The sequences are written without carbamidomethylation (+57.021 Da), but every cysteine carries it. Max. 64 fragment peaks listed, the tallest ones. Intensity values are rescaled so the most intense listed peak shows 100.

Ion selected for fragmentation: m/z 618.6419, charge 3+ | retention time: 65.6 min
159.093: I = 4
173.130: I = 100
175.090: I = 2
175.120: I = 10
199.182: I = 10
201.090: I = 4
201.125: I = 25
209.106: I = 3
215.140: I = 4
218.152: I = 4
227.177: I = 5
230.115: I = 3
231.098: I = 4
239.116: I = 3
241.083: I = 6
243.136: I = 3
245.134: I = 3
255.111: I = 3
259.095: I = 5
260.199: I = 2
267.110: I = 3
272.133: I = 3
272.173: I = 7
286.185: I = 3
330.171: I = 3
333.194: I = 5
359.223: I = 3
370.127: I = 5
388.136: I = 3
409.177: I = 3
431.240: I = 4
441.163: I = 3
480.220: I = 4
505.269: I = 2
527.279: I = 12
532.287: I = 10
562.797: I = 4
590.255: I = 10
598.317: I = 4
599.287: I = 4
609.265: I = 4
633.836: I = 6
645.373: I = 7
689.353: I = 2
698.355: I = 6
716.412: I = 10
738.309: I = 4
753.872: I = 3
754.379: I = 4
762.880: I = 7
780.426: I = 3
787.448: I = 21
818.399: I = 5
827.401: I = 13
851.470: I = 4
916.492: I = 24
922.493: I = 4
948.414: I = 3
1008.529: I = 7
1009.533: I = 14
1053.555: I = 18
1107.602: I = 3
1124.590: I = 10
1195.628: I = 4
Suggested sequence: SLEEEAAAHEAALTQQR [0.99]
Modifications: none | Chemical formula: C76H124N24O30 | Theoretical neutral mass: 1852.8915 Da | Error: +6.7 ppm | Explained intensity: 74% | Bond coverage: 14 of 16 | Order taken from the database: S1-L2
Assigned peaks:
* 173.130 = a2
* 201.125 = b2
* 916.492 = y8
* 787.448 = y7
* 1053.555 = y9
* 827.401 = y15(2+)
* 527.279 = y9(2+)
* 716.412 = y6
* 532.287 = y4
* 1124.590 = y10
* 175.120 = y1
* 645.373 = y5
* 762.880 = y14(2+)
* 241.083 = internal-EE-18
* 633.836 = y12(2+)
* 698.355 = y13(2+)
* 818.399 = y15-18(2+)
* 259.095 = internal-EE
* 370.127 = internal-EEE-18
* 562.797 = y10(2+)
* 1195.628 = y11
* 215.140 = internal-LT
* 598.317 = y11(2+)
* 431.240 = y3
* 201.090 = internal-EA
* 754.379 = y14-18(2+) isotope
* 231.098 = internal-EE-28
* 239.116 = internal-HE-28
* 330.171 = b3
* 267.110 = internal-HE
* 209.106 = internal-AH
* 388.136 = internal-EEE
* 243.136 = internal-LE
* 753.872 = y14-18(2+)
* 230.115 = internal-TQ
* 689.353 = y13-18(2+)

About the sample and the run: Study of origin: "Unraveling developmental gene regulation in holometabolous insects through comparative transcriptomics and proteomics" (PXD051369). The sample was prepared from Bombyx mori. Recorded for this sample: material: whole animal; time: egg, freshly laid (white); stage: egg. Protease: trypsin. Acquisition: HCD on Orbitrap Exploris 480.